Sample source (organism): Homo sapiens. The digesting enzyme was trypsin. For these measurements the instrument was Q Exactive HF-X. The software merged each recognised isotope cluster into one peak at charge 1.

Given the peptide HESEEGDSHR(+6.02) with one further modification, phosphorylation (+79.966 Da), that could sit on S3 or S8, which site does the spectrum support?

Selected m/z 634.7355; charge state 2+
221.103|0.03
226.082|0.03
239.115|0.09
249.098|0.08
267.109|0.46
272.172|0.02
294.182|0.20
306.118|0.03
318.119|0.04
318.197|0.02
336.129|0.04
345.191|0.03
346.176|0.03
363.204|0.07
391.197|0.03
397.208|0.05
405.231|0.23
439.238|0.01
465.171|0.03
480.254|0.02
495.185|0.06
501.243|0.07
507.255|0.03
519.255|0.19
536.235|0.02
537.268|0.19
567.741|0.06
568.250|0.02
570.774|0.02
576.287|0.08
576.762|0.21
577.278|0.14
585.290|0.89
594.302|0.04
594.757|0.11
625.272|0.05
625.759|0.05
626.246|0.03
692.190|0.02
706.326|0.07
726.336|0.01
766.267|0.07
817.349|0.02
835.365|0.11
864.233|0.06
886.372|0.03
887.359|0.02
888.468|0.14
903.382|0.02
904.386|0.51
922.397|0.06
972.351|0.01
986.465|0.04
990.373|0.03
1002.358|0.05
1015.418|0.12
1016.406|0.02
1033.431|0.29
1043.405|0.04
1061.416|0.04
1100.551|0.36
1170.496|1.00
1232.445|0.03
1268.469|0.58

Assigned site S3: HES(+79.97)EEGDSHR(+6.02). When tested against y3 at 405.231, y5 at 577.278 and y7 at 835.365, the placement at S3 holds and the placement at S8 does not.

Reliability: confident
Fragment annotation: [(318.197, "y2 +HR(+6.02)"), (405.231, "y3 +S"), (577.278, "y5 +GD"), (706.326, "y6 +E"), (835.365, "y7 +E"), (1002.358, "y8 +S(+79.97)"), (267.109, "b2 +HE"), (692.190, "b5 +S(+79.97)EE"), (864.233, "b7 +GD"), (817.349, "y7-H2O"), (904.386, "y8-H3PO4"), (1033.431, "y9-H3PO4"), (249.098, "b2-H2O"), (336.129, "b3-H3PO4"), (465.171, "b4-H3PO4"), (766.267, "b7-H3PO4"), (239.115, "a2"), (1268.469, "precursor")]